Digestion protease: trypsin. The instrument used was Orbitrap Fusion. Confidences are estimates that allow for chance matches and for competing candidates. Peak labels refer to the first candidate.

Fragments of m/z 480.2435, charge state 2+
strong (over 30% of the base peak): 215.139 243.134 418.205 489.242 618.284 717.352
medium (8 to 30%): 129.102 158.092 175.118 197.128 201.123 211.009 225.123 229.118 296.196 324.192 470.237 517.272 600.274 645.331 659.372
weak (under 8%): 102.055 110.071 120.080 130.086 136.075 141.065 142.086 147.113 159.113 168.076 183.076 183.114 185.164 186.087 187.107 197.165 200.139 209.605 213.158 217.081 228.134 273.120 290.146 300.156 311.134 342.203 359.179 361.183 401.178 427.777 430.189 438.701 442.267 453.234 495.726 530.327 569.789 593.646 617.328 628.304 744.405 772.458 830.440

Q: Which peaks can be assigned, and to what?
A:
175.118 → y1
290.146 → y2
361.183 → y3
418.205 → y4
209.605 → y4²⁺
489.242 → y5
618.284 → y6
717.352 → y7
359.179 → y7²⁺
830.440 → y8
243.134 → b2
342.203 → b3
158.092 → y1-NH3
273.120 → y2-NH3
401.178 → y4-NH3
600.274 → y6-H2O
225.123 → b2-H2O
324.192 → b3-H2O
453.234 → b4-H2O
102.055 → a1
215.139 → a2
185.164 → LV-CO internal
201.123 → VE-CO internal
213.158 → LV internal
229.118 → VE internal
300.156 → VEA internal

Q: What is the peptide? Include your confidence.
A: ELVEAGADR (prob. 99%)

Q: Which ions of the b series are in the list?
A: b2 and b3.

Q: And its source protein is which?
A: Deoxyribose-phosphate aldolase (deoC, A0A3E2VIY7, Enterocloster citroniae), residues 193 to 201 (not unique: other genes encoding it, 1).

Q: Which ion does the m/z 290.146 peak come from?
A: Assignment for m/z 290.146: y2, i.e. the last 2 residues (DR), charge 1+.

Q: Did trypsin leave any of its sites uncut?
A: It has none.